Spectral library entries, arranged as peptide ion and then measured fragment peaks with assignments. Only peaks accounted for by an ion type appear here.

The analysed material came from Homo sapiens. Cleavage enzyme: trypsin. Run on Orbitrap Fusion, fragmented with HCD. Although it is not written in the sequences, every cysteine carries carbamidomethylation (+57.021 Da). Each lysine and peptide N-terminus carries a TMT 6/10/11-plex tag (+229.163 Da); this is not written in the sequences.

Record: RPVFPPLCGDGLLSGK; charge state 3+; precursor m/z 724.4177
[120.081,14] [immonium F]
[133.043,11] [immonium C(cam)]
[230.170,50] [cleaved tag]
[291.700,6] [b(3)^2]
[308.197,5] [internal-PPL]
[333.086,6] [internal-CGD]
[365.234,16] [b(4)^2]
[376.275,37] [y(1)]
[386.271,19] [b(1)]
[390.109,5] [internal-CGDG]
[413.759,63] [b(5)^2]
[433.296,41] [y(2)]
[462.284,34] [b(6)^2]
[518.827,20] [b(7)^2]
[520.328,100] [y(3)]
[554.397,5] [a(3)]
[565.370,8] [b(3)-NH3]
[582.387,9] [b(3)]
[598.845,10] [b(8)^2]
[599.347,10] [b(8)^2+i]
[627.356,9] [b(9)^2]
[633.412,60] [y(4)]
[640.277,4] [internal-PPLCGD]
[673.377,5] [y(11)^2]
[684.867,54] [b(10)^2]
[701.465,25] [a(4)]
[712.433,33] [b(4)-NH3]
[713.375,54] [b(11)^2]
[721.899,9] [y(12)^2]
[722.399,11] [y(12)^2+i]
[729.454,25] [b(4)]
[746.494,10] [y(5)]
[769.924,11] [b(12)^2]
[803.519,23] [y(6)]
[918.536,9] [y(7)]
[975.564,17] [y(8)]
[1008.654,19] [a(7)]
[1036.635,7] [b(7)]
[1135.597,15] [y(9)]
[1368.729,10] [b(10)]
[1425.747,12] [b(11)]
Conf.: 99%

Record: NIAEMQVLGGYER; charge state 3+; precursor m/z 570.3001
[136.075,36] [immonium Y]
[158.092,12] [y(1)-NH3]
[175.119,39] [y(1)]
[230.169,100] [cleaved tag]
[344.211,17] [b(1)]
[429.302,13] [a(2)]
[457.296,42] [b(2)]
[528.333,26] [b(3)]
[581.264,55] [y(5)]
[629.381,10] [a(4)]
[657.374,97] [b(4)]
[694.349,46] [y(6)]
[788.417,25] [b(5)]
[793.425,17] [y(7)]
[916.472,26] [b(6)]
Conf.: 99%